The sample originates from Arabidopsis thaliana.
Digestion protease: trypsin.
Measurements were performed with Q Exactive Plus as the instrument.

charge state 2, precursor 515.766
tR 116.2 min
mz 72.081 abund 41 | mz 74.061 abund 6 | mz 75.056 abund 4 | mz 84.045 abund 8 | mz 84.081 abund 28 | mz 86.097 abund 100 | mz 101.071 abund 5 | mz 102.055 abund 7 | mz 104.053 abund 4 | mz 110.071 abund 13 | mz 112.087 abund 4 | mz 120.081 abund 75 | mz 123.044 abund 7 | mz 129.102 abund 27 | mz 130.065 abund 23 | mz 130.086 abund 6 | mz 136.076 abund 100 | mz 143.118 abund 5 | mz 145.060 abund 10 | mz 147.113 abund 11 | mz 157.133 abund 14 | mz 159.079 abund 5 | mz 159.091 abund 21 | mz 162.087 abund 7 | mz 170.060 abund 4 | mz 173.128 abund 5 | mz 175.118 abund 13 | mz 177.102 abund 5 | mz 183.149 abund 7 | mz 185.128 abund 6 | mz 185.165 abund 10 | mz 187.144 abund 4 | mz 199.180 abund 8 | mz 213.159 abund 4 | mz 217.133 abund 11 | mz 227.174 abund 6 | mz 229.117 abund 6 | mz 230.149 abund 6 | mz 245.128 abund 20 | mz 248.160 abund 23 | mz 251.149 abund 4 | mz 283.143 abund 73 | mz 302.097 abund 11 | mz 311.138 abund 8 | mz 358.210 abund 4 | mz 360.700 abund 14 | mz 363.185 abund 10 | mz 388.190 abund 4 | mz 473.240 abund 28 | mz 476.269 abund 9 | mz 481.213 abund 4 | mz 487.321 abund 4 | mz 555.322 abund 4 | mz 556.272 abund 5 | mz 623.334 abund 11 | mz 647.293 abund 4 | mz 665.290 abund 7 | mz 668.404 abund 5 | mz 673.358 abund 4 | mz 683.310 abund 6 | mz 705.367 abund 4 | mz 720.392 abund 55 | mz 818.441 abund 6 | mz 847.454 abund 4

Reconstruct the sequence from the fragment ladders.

Converting the precursor at m/z 515.766 (2+) to neutral mass gives 1029.517 Da.

y ladder, starting at 19.018 for water plus a proton, read from the C-terminus:
y1 147.113: +128.095 = K
y2 248.160: +101.047 = T
y3 363.185: +115.025 = D
y4 476.269: +113.084 = L/I
y5 623.334: +147.065 = F
y6 720.392: +97.058 = P
Last y -> MH+ (whole peptide): 310.13 = a gap that could be F + Y

These steps get as far as <310.13>PFLDTK, leaving the gaps open. Each L may be isoleucine.

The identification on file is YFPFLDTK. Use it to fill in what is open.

310.13 Da is YF, whose residues add up to 310.132.
Its calculated mass is 1029.517 Da, and the precursor gives 1029.517.

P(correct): 99%
What each peak is: 74.061 T immonium | 84.081 K-NH3 immonium | 86.097 L/I immonium | 120.081 F immonium | 129.102 y1-H2O | 130.086 y1-NH3 | 136.076 Y immonium | 147.113 y1 | 217.133 internal FP-CO | 229.117 internal LD | 230.149 y2-H2O | 245.128 internal FP | 248.160 y2 | 283.143 a2 | 311.138 b2 | 358.210 internal PFL | 360.700 y6++ | 363.185 y3 | 473.240 internal PFLD | 476.269 y4 | 623.334 y5 | 720.392 y6